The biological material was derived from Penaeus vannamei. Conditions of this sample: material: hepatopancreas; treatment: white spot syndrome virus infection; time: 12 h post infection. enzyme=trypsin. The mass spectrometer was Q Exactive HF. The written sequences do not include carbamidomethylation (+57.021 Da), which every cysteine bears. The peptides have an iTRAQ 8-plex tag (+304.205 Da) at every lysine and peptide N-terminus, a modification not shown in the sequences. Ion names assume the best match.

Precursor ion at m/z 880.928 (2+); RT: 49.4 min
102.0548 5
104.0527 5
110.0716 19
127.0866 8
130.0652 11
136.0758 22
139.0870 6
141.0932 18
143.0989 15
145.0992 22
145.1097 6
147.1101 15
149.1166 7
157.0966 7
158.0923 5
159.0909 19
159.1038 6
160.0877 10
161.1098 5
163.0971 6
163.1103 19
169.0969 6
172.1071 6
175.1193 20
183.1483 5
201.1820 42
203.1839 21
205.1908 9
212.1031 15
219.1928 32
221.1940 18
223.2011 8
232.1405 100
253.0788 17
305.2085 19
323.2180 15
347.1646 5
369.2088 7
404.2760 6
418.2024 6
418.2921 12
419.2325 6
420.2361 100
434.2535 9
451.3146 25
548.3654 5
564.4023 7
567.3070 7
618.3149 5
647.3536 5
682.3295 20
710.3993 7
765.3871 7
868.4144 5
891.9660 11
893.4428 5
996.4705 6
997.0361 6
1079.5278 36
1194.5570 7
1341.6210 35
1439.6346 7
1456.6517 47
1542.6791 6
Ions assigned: 158.0923 = y(1)-17, 159.0909 = immonium W, 175.1193 = y(1), 232.1405 = y(2), 347.1646 = y(3), 418.2024 = y(4), 420.2361 = b(1), 567.3070 = b(2), 618.3149 = y(6), 682.3295 = b(3), 765.3871 = y(7), 868.4144 = b(4), 893.4428 = y(8), 996.4705 = b(5), 1079.5278 = y(9), 1194.5570 = y(10), 1341.6210 = y(11)
Leading candidate: N[Deamidated]FDWQFTVADGR
Confidence in the match: 0.99
Mods: deamidation on N1 | Molecular formula: C73[13C]7H113N20[15N]O24 | Theoretical neutral mass: 1759.8473 Da | Bond coverage: 10 of 11 | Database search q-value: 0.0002